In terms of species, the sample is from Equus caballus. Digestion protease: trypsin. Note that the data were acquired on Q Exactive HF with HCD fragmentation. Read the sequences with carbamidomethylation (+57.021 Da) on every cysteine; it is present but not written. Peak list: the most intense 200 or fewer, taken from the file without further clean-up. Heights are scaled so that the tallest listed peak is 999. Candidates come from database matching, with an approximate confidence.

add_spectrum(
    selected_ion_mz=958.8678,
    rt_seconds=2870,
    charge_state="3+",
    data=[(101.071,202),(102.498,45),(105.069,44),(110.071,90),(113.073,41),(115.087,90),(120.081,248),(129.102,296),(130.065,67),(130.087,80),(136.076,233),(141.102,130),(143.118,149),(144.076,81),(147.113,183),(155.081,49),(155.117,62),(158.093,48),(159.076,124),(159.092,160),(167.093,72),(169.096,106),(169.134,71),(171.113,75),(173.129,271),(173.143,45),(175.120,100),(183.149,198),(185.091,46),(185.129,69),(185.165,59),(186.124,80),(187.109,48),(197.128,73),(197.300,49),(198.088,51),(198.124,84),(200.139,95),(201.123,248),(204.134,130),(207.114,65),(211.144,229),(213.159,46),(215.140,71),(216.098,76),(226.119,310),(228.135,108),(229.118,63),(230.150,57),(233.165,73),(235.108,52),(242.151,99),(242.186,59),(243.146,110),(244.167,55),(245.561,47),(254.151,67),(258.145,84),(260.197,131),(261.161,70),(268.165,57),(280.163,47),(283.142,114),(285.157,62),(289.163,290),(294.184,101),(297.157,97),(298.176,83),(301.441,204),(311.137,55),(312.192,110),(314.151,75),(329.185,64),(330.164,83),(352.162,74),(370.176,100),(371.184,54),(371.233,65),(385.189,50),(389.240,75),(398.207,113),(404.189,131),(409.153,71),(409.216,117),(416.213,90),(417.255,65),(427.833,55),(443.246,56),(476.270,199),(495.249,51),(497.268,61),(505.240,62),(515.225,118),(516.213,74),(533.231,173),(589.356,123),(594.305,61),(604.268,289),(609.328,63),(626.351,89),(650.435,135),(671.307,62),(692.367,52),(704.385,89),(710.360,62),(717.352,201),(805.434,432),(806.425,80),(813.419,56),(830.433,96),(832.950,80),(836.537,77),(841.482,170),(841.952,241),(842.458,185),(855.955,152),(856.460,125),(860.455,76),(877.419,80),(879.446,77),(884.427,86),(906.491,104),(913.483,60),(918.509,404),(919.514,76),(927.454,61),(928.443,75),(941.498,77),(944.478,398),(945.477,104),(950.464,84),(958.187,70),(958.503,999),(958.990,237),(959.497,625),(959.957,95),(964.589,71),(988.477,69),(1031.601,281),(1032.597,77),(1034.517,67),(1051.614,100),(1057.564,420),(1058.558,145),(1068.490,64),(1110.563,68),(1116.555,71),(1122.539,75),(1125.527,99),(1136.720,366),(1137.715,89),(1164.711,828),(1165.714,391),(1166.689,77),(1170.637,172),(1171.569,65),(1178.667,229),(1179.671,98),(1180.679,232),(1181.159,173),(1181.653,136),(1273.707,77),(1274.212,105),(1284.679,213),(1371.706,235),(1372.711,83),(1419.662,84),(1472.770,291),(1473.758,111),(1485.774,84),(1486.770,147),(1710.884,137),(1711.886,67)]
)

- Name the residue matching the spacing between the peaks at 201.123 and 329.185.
  A gap of 128.062 fits glutamine (Q), residue mass 128.059.

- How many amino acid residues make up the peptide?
  Residue count: 26.

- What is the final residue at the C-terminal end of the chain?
  Lysine, symbol K.

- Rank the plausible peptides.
  SLQSVGLRPIIPQGSYFLITDISELK, confident

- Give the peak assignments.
  immonium Q = 101.07 | immonium F = 120.08 | y1-H2O = 129.10 | y1-NH3 = 130.09 | immonium Y = 136.08 | y1 = 147.11 | a2 = 173.13 | b2 = 201.12 | y2-H2O = 242.19 | y2 = 260.20 | internal PQG = 283.14 | b3 = 329.19 | internal ITD = 330.16 | y3-H2O = 371.23 | y3 = 389.24 | b4-H2O = 398.21 | b4 = 416.21 | y4 = 476.27 | b5-H2O = 497.27 | internal PQGSY = 533.23 | y5 = 589.36 | y6 = 704.39 | y7 = 805.43 | b8 = 841.48 | y15^2 = 855.96 | y15^2 iso1 = 856.46 | y8 = 918.51 | y8 iso1 = 919.51 | y9 = 1031.60 | y9 iso1 = 1032.60 | b10 = 1051.61 | a11 = 1136.72 | a11 iso1 = 1137.72 | b11 = 1164.71 | b11 iso1 = 1165.71 | y10 = 1178.67 | y10 iso1 = 1179.67 | y21^2 = 1180.68 | y23^2 = 1273.71 | y23^2 iso1 = 1274.21 | y13 = 1485.77 | y13 iso1 = 1486.77 | y15 = 1710.88 | y15 iso1 = 1711.89

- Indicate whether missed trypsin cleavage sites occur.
  The peptide contains none.

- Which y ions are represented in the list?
  y1, y2, y3, y4, y5, y6, y7, y8, y9, y10, y13, y15, y21 and y23.

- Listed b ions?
  b2, b3, b4, b8, b10 and b11.